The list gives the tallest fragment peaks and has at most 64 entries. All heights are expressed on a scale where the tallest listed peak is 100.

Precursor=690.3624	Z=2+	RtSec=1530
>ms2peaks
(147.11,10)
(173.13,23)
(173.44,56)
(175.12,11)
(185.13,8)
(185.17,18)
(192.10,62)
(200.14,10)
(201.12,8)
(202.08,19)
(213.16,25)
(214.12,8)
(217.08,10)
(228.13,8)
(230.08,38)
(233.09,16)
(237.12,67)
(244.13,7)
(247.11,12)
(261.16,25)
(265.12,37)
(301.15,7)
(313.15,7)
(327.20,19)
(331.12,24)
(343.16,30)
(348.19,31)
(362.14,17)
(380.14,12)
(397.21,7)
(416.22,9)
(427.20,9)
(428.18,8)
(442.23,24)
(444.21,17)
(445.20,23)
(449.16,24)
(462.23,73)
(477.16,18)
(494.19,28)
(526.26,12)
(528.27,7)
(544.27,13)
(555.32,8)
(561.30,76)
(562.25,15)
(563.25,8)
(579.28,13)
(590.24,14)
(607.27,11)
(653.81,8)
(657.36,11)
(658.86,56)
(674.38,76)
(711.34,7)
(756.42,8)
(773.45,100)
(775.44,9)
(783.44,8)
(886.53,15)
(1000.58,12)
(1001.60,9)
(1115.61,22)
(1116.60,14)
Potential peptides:
1) YTDNIVIVNSNK, high
Formula: C60H98N16O21
Mass error: +0.7 ppm
Cleavages seen: 10 of 11
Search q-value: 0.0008
Protein: Cell wall binding protein cwp2 (cwp2, Q183M5)
Residues: 344-355
Residues whose order the peaks leave open: Y1-T2
Annotated peaks:
147.11	y1
185.17	int IV-CO
200.14	int NI-CO
202.08	int NS
213.16	int IV
214.12	int VN
217.08	int TD
228.13	int NI
230.08	int DN
237.12	a2
244.13	y2-NH3
247.11	b2-H2O
261.16	y2
265.12	b2
301.15	int VNS
327.20	int NIV
331.12	int TDN
343.16	int DNI
348.19	y3
362.14	b3-H2O
380.14	b3
442.23	int DNIV
445.20	y4-NH3
462.23	y4
477.16	b4-NH3
494.19	b4
544.27	y5-NH3
561.30	y5
579.28	a5
590.24	b5-NH3
607.27	b5
657.36	y6-NH3
674.38	y6
756.42	y7-NH3
773.45	y7
886.53	y8
1000.58	y9
1115.61	y10

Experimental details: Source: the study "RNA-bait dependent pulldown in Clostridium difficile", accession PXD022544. The origin of the sample is Clostridioides difficile 630. Conditions of this sample: strain: 630; material: cell lysate; extract: RNA-bait pull-down eluate (streptavidin beads). Protease: trypsin. Note that the data were acquired on Orbitrap Fusion with HCD fragmentation.